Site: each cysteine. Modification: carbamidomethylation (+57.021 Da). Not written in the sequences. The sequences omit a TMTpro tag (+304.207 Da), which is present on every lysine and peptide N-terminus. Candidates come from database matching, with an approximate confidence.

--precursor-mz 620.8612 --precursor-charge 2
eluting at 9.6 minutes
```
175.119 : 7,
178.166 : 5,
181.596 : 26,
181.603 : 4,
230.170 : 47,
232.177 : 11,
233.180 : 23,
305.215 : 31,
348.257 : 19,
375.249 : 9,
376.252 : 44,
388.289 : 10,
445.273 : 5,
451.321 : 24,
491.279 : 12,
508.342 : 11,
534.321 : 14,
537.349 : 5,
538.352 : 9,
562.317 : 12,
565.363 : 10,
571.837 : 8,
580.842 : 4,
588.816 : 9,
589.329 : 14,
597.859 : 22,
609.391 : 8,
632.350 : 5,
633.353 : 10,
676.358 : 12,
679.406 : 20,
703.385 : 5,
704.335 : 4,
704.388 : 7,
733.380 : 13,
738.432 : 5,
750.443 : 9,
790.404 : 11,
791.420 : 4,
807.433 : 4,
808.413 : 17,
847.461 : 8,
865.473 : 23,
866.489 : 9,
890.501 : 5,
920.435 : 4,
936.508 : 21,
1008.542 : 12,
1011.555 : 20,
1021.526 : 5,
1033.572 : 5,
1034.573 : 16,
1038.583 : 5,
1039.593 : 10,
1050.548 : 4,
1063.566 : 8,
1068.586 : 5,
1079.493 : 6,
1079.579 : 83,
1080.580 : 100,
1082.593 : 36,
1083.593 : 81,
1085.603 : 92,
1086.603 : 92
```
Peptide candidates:
1. AS[Formyl]AGGGGK, highly likely, 90%
PTMs: formylation on S2 | Formula: C40[13C]14H91N11[15N]4O17 | Calculated mass: 1239.7068 Da | Mass error: +0.8 ppm | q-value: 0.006 | From protein: Propionyl-CoA carboxylase alpha chain, mitochondrial (Pcca, Q91ZA3)
What each peak is:
```
175.119 : 7 (?),
178.166 : 5 (?),
181.596 : 26 (?),
181.603 : 4 (?),
230.170 : 47 (?),
232.177 : 11 (?),
233.180 : 23 (?),
305.215 : 31 (whole tag),
348.257 : 19 (a1),
375.249 : 9 (?),
376.252 : 44 (b1),
388.289 : 10 (?),
445.273 : 5 (?),
451.321 : 24 (y1),
491.279 : 12 (b2),
508.342 : 11 (y2),
534.321 : 14 (a3),
537.349 : 5 (?),
538.352 : 9 (?),
562.317 : 12 (b3),
565.363 : 10 (y3),
571.837 : 8 (?),
580.842 : 4 (?),
588.816 : 9 (?),
589.329 : 14 (?),
597.859 : 22 (?),
609.391 : 8 (?),
632.350 : 5 (?),
633.353 : 10 (?),
676.358 : 12 (b5),
679.406 : 20 (y5),
703.385 : 5 (?),
704.335 : 4 (?),
704.388 : 7 (?),
733.380 : 13 (b6),
738.432 : 5 (?),
750.443 : 9 (y6),
790.404 : 11 (b7),
791.420 : 4 (b7 iso1),
807.433 : 4 (?),
808.413 : 17 (?),
847.461 : 8 (y7-H2O),
865.473 : 23 (y7),
866.489 : 9 (y7 iso1),
890.501 : 5 (?),
920.435 : 4 (?),
936.508 : 21 (?),
1008.542 : 12 (?),
1011.555 : 20 (?),
1021.526 : 5 (?),
1033.572 : 5 (?),
1034.573 : 16 (?),
1038.583 : 5 (?),
1039.593 : 10 (?),
1050.548 : 4 (?),
1063.566 : 8 (?),
1068.586 : 5 (?),
1079.493 : 6 (?),
1079.579 : 83 (?),
1080.580 : 100 (?),
1082.593 : 36 (?),
1083.593 : 81 (?),
1085.603 : 92 (?),
1086.603 : 92 (?)
```

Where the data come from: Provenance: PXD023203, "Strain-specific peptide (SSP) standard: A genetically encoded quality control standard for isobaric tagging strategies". Biological source: Mus musculus. Sample conditions: material: liver; mixed channels: liver from 8 mouse strains (129S1/SvImJ, A/J, C57BL/6J, CAST/EiJ, NOD/ShiLtJ, NZO/HlLtJ, PWK/PhJ, WSB/EiJ). Digestion: trypsin. The instrument in this experiment was Orbitrap Eclipse; ions were fragmented by HCD.